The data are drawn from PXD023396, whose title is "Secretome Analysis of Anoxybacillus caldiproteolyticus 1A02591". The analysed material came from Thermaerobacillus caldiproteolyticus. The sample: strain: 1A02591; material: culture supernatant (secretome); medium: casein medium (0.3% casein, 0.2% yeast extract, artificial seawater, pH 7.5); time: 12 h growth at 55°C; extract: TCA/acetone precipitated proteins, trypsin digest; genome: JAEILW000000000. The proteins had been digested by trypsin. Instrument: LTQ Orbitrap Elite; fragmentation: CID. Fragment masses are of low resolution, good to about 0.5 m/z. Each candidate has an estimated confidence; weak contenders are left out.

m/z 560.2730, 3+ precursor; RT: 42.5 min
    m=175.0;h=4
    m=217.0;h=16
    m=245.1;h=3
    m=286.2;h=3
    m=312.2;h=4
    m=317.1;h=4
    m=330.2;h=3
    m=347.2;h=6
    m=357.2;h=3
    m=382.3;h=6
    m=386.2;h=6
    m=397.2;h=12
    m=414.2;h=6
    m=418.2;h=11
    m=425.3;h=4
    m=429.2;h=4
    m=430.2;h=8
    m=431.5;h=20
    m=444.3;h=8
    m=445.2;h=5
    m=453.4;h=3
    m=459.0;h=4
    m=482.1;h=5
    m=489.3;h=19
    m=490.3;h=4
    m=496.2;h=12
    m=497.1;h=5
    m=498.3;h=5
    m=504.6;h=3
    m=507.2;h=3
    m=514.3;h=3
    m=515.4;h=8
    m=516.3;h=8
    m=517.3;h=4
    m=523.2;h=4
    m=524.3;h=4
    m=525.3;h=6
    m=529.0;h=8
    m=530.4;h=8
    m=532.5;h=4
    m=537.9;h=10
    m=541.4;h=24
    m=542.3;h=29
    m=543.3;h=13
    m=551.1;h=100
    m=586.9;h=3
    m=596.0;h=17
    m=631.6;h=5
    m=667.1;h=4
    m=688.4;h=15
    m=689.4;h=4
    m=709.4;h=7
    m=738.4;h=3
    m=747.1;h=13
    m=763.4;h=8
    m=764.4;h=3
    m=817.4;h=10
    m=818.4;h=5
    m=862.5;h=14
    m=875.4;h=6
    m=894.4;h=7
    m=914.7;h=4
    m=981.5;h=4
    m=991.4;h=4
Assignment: ADADRYAVEQAAAAEK
Match confidence: 99%
Modified residues: none
Chemical formula: C70H111N21O27
Theoretical neutral mass: 1677.7958 Da
Explained intensity: 49%
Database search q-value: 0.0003
Organism: Thermaerobacillus caldiproteolyticus
Measured neutral mass: 1677.797 Da
Order taken from the database: A1-D2, A3-A7, Q10-A11, A14-K16
Explained peaks: 347.2 is y3, 418.2 is y4, 489.3 is y5, 688.4 is y7, 817.4 is y8, 747.1 is y14 2+, 763.4 is b7, 862.5 is b8, 991.4 is b9, 496.2 is b9 2+, 596.0 is b11 2+, 330.2 is y3-NH3, 542.3 is y6-H2O, 551.1 is b10-H2O 2+, 490.3 is y5 isotope, 689.4 is y7 isotope, 764.4 is b7 isotope, 818.4 is y8 isotope